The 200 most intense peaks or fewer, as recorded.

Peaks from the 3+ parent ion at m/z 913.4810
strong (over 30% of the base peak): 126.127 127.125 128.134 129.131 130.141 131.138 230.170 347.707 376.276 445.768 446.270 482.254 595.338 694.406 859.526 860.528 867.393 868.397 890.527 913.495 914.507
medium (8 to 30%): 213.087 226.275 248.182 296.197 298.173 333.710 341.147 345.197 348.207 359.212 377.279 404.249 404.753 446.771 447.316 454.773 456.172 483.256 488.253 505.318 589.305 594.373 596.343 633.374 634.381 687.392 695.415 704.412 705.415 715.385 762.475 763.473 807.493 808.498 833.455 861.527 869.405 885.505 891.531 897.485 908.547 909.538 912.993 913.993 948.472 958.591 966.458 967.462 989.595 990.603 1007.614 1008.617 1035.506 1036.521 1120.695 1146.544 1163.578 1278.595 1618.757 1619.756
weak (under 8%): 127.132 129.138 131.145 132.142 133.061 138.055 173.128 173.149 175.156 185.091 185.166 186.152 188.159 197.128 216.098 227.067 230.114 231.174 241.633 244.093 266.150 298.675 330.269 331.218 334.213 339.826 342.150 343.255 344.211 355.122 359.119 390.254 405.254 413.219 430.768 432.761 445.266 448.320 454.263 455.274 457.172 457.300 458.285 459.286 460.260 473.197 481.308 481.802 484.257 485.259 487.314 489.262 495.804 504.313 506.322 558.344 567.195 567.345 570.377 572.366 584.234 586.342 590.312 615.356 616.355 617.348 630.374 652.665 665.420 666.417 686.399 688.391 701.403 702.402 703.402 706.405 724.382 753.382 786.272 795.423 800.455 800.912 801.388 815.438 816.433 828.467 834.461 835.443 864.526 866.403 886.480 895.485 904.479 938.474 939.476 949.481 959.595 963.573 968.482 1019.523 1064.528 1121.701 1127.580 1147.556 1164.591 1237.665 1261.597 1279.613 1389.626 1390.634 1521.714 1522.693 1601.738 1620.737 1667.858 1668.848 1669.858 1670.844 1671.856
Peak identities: 376.276: y1 +K[TMT6plex], 505.318: y2 +E, 633.374: y3 +Q, 704.412: y4 +A, 833.455: y5 +E, 948.472: y6 +D, 1035.506: y7 +S, 1163.578: y8 +Q, 1278.595: y9 +D, 1618.757: y12 +PDQ, 866.403: y13(2+) +L, 966.458: y15(2+) +TV, 345.197: b1 +[TMT6plex]-D, 482.254: b2 +H, 241.633: b2(2+), 595.338: b3 +I, 298.173: b3(2+), 694.406: b4 +V, 347.707: b4(2+), 807.493: b5 +L, 404.249: b5(2+), 908.547: b6 +T, 454.773: b6(2+), 1007.614: b7 +V, 504.313: b7(2+), 1120.695: b8 +L, 487.314: y2-H2O, 615.356: y3-H2O, 616.355: y3-NH3, 686.399: y4-H2O, 687.392: y4-NH3, 815.438: y5-H2O, 1146.544: y8-NH3, 1389.626: y10-NH3, 890.527: b6-H2O, 445.768: b6-H2O(2+), 989.595: b7-H2O, 454.263: a2, 567.345: a3, 666.417: a4, 185.091: internal-PD-CO, 213.087: internal-PD, 216.098: internal-QS, 244.093: internal-DQ, 341.147: internal-PDQ, 359.119: internal-DQD, 456.172: internal-PDQD, 584.234: internal-PDQDQ, 230.170: cleaved tag, 126.127: reporter, 127.125: reporter, 127.132: reporter, 128.134: reporter, 129.131: reporter, 129.138: reporter, 130.141: reporter, 131.138: reporter, 131.145: reporter, 132.142: reporter 13C, 231.174: cleaved tag 13C, 298.675: b3(2+) 13C, 342.150: internal-PDQ 13C, 348.207: b4(2+) 13C, 377.279: y1 13C, 404.753: b5(2+) 13C, 405.254: b5(2+) 13C2, 446.270: b6-H2O(2+) 13C, 446.771: b6-H2O(2+) 13C2, 455.274: b6(2+) 13C, 457.172: internal-PDQD 13C, 483.256: b2 13C, 484.257: b2 13C2, 506.322: y2 13C, 596.343: b3 13C, 634.381: y3 13C, 688.391: y4-NH3 13C, 695.415: b4 13C, 705.415: y4 13C, 808.498: b5 13C, 834.461: y5 13C, 891.531: b6-H2O 13C, 949.481: y6 13C, 990.603: b7-H2O 13C, 1008.617: b7 13C, 1121.701: b8 13C, 1147.556: y8-NH3 13C, 1164.591: y8 13C, 1390.634: y10-NH3 13C, 1619.756: y12 13C
ID: [TMT6plex]-DHIVLTVLPDQDQSDEAQEK[TMT6plex], confident, 99%
Molecular formula: C112[13C]8H194N28[15N]2O42 | Calculated mass: 2737.4176 Da | Error: +1.3 ppm | Matched intensity: 64% | Bond coverage: 17 of 19 | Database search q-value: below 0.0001 | Taxon: Homo sapiens | Measured neutral mass: 2737.421 Da | Residues the ladder does not order: P9-Q11

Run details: The sample material stems from Homo sapiens. Recorded for this sample: strain: SaOS-2; material: osteosarcoma cells; tmt mix: MST4 overexpression and empty vector control, three replicates each. Digestion protease: trypsin. Instrument = Orbitrap Fusion; fragmentation = HCD.